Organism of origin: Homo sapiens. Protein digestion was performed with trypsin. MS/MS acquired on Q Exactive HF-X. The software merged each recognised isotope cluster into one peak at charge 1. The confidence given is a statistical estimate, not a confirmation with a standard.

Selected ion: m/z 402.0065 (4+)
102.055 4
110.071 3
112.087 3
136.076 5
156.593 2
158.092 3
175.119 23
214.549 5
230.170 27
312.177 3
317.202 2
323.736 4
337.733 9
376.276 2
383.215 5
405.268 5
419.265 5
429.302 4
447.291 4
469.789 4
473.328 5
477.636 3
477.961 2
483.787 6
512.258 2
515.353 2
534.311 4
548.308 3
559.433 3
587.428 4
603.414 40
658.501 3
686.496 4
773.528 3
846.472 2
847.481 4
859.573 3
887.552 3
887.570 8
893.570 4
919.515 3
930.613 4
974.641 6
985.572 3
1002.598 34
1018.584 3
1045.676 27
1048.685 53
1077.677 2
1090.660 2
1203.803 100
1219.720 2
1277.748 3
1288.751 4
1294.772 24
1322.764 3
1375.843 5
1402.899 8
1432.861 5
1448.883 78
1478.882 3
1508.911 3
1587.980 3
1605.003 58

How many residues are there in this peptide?
The peptide is 8 residues long.

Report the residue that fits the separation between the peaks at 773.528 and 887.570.
The residue mass of asparagine (N) is 114.043, which matches the gap of 114.042.

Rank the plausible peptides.
(+229.16)-K(+229.16)VSNDAK(+229.16)R (prob. 0.99)

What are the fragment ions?
- 112.087: R-NH3 immonium
- 158.092: y1-NH3
- 175.119: y1
- 230.170: cleaved tag
- 477.636: b7 3+
- 515.353: y2-NH3
- 559.433: a1
- 587.428: b1
- 603.414: y3
- 658.501: a2
- 686.496: b2
- 773.528: b3
- 859.573: a4
- 887.570: b4
- 919.515: y6
- 985.572: b5-NH3
- 1002.598: b5
- 1018.584: y7
- 1605.003: p

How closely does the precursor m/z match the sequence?
The calculated value is m/z 402.0067, and the resulting error is -0.6 ppm.

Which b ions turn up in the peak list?
b1, b2, b3, b4, b5 and b7.

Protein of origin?
Protein disulfide-isomerase A4 (PDIA4, P13667), residues 401 to 408.

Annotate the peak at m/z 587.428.
The ion observed at m/z 587.428 is b1. It represents the first residue (K), charge 1+.